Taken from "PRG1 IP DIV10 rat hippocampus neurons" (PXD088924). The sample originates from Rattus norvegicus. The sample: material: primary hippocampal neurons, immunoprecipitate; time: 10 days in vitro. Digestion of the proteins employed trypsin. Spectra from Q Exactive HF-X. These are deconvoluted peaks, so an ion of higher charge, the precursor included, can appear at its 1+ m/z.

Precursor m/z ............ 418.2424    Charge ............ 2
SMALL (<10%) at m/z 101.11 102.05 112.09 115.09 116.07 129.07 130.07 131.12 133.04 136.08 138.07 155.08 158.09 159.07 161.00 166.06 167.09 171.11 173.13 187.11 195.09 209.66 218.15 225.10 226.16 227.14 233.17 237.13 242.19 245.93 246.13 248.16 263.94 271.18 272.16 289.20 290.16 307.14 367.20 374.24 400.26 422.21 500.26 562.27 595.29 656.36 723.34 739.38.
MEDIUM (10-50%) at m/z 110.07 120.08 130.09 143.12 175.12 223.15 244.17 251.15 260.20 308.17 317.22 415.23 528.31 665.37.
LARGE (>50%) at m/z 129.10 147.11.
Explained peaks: y1 at 147.11, y2 at 244.17, y4 at 415.23, y5 at 528.31, y6 at 665.37, b2 at 171.11, b3 at 308.17, y1-H2O at 129.10, y1-NH3 at 130.09, y2-H2O at 226.16, y2-NH3 at 227.14, b3-H2O at 290.16, a2 at 143.12, internal-HI-CO at 223.15, internal-VH at 237.13, internal-HI at 251.15, imm. K at 101.11, imm. H at 110.07
First choice: AVHIGNPK (probable, 95%)
Molecular formula: C37H62N12O10; Monoisotopic mass: 834.4712 Da; Bond coverage: 5 of 7; Observed mass: 834.470 Da